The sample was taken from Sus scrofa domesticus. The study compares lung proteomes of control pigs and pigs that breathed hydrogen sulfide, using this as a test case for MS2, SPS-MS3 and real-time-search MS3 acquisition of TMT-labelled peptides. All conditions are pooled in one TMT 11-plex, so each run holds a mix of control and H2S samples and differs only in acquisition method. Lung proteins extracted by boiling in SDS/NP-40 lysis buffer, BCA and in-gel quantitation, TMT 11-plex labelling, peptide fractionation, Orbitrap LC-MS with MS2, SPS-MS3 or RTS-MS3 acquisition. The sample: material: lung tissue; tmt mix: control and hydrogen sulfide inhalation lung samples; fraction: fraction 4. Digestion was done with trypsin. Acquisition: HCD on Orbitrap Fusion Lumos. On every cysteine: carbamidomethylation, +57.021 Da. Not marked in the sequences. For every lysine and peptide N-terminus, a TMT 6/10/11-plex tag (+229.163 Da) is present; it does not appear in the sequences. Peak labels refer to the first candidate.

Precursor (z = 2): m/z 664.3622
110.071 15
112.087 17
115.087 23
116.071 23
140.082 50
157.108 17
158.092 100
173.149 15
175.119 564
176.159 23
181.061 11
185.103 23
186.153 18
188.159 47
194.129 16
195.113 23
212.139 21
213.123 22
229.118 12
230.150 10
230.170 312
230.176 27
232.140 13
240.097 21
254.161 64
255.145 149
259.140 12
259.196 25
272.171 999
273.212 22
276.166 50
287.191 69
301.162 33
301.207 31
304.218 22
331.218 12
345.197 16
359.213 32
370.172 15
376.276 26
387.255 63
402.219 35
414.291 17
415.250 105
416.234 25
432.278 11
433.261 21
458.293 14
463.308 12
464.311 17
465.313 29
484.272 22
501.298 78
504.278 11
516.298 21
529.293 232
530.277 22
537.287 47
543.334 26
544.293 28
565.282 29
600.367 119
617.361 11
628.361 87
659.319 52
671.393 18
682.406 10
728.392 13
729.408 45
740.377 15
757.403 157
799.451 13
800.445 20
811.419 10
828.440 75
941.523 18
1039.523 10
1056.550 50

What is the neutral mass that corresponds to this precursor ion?
1326.710 Da, the result of (m/z minus 1.00728) times 2.

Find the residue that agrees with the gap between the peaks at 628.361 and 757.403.
The difference is 129.042, which corresponds to glutamate (E), residue mass 129.043.

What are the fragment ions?
- y2, 272.171
- y1, 175.119
- whole tag, 230.170
- b3, 529.293
- b5, 757.403
- y2-NH3, 255.145
- a4, 600.367
- b2, 415.250
- y1-NH3, 158.092
- b4, 628.361
- a3, 501.298
- b6, 828.440
- b1, 287.191
- y2-H2O, 254.161
- a2, 387.255
- b8, 1056.550
- a5, 729.408
- a1, 259.196
- a6, 800.445
- b7, 941.523
- y1-H2O, 157.108
- immonium R-NH3, 112.087
- y3-NH3, 370.172
- b5-NH3, 740.377
- int(VE), 229.118
- b6-NH3, 811.419
- b8-NH3, 1039.523

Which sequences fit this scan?
1. GQNVEALDPR	high